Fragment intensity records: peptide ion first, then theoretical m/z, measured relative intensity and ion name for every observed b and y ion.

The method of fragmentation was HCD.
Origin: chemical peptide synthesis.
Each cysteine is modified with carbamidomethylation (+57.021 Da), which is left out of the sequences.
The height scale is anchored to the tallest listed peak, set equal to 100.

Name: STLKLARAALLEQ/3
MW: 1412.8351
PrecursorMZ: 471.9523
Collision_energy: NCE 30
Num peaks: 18
147.076 100 y1
189.087 15 b2
276.119 4 y2
302.171 3 b3
385.748 4 b7++
421.266 4 b8++
430.266 3 b4
456.785 40 b9++
513.327 100 b10++
543.350 7 b5
569.869 50 b11++
614.387 2 b6
634.390 39 b12++
770.488 4 b7
841.525 1 b8
912.562 9 b9
1025.647 22 b10
1138.731 6 b11

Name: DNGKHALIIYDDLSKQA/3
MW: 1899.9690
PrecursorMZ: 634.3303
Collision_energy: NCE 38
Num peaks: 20
218.114 26 y2
230.077 13 b2
276.630 8 b5++
287.099 3 b3
312.148 19 b6++
368.690 34 b7++
425.233 20 b8++
433.241 28 y4
481.775 2 b9++
546.325 11 y5
552.253 9 b5
623.290 61 b6
661.352 10 y6
678.333 5 b12++
736.374 100 b7
776.378 15 y7
849.458 60 b8
939.442 19 y8
962.542 12 b9
1052.526 5 y9

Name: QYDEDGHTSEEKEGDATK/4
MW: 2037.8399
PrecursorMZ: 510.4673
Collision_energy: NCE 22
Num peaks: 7
439.217 14 y8++
463.548 32 y13+++
501.890 50 y14+++
544.904 32 y15+++
583.247 100 y16+++
597.778 9 y11++
637.601 9 y17+++

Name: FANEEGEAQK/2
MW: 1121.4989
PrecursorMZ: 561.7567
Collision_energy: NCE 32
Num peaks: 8
219.113 48 b2
275.171 10 y2
346.208 28 y3
532.273 47 y5
661.315 50 y6
790.358 33 y7
904.401 100 y8
975.438 48 y9

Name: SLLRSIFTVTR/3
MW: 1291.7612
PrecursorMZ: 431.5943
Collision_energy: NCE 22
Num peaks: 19
175.119 2 y1
201.123 20 b2
238.645 7 y4++
276.167 10 y2
312.179 11 y5++
335.716 4 b6++
375.235 23 y3
409.250 2 b7++
459.774 3 b8++
470.309 3 b4
476.283 52 y4
490.288 6 y8++
546.830 100 y9++
557.341 7 b5
603.372 4 y10++
623.351 28 y5
670.425 34 b6
817.493 11 b7
918.541 3 b8